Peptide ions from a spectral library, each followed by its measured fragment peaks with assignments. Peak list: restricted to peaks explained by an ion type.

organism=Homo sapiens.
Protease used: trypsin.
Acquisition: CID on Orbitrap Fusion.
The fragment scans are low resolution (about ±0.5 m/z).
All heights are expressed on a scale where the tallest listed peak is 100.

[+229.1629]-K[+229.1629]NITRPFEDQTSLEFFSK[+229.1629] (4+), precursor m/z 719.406
376.3 = 17 [y1]
463.3 = 45 [y2]
464.3 = 7 [y2 isotope]
520.9 = 11 [b9+++]
610.4 = 40 [y3]
611.4 = 11 [y3 isotope]
626.2 = 20 [b12+++]
701.4 = 7 [b2]
707.0 = 87 [b14+++ or y10-H2O++]
739.5 = 4 [y4-H2O]
756.0 = 100 [b15+++]
757.4 = 26 [y4]
758.4 = 4 [y4 isotope]
834.1 = 38 [b17+++]
886.5 = 6 [y5]
938.6 = 9 [b12++]
995.2 = 10 [b13++]
1059.4 = 14 [b14++]
1133.4 = 21 [b15++]
Probability correct: 0.98

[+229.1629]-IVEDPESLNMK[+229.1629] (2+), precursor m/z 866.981
343.2 = 9 [b1]
376.4 = 16 [y1]
571.4 = 10 [b3]
621.3 = 7 [y3]
686.3 = 100 [b4]
687.2 = 14 [b4 isotope]
821.5 = 19 [y5]
1047.6 = 96 [y7]
1048.6 = 20 [y7 isotope]
1357.7 = 9 [b10]
1390.6 = 7 [y10]
Probability correct: 0.99

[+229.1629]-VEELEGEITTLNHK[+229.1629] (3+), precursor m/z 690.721
329.3 = 14 [b1]
376.3 = 69 [y1]
508.3 = 21 [b7++]
513.4 = 71 [y2]
528.4 = 16 [y7++]
564.8 = 16 [b8++]
587.3 = 24 [b3]
606.3 = 20 [b9-H2O++]
615.4 = 25 [b9++]
621.5 = 23 [y9++]
627.4 = 78 [y3]
628.4 = 27 [y3 isotope]
685.0 = 100 [parent-H2O+++]
700.3 = 15 [b4]
740.6 = 29 [y4]
829.4 = 28 [b5]
830.6 = 14 [b5 isotope]
841.5 = 25 [y5]
847.9 = 17 [b13++]
942.5 = 25 [y6]
1015.5 = 100 [b7]
1016.5 = 32 [b7 isotope]
1128.6 = 32 [b8]
1129.6 = 14 [b8 isotope]
Probability correct: 0.99

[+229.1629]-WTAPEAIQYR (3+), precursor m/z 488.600
325.8 = 8 [y5++]
338.2 = 10 [y2]
438.9 = 100 [y7++]
443.4 = 25 [b6++]
466.2 = 27 [y3]
467.2 = 6 [y3 isotope]
499.8 = 16 [b7++]
517.3 = 3 [b2]
579.3 = 12 [y4]
580.2 = 5 [y4 isotope]
588.4 = 56 [b3]
589.4 = 14 [b3 isotope]
650.4 = 8 [y5]
651.3 = 3 [y5 isotope]
814.5 = 7 [b5]
876.5 = 6 [y7]
877.5 = 3 [y7 isotope]
885.5 = 5 [b6]
886.4 = 3 [b6 isotope]
Probability correct: 0.99

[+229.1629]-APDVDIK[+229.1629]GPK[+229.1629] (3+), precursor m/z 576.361
273.2 = 3 [a1]
301.2 = 10 [b1]
376.2 = 4 [y1]
473.3 = 3 [y2]
501.0 = 100 [y5++]
513.3 = 19 [b3]
514.3 = 4 [b3 isotope]
530.3 = 9 [y3]
531.3 = 1 [y3 isotope]
599.5 = 8 [b7++]
608.1 = 29 [y7++]
714.1 = 27 [y9++]
727.4 = 39 [b5]
728.4 = 8 [b5 isotope]
Probability correct: 0.98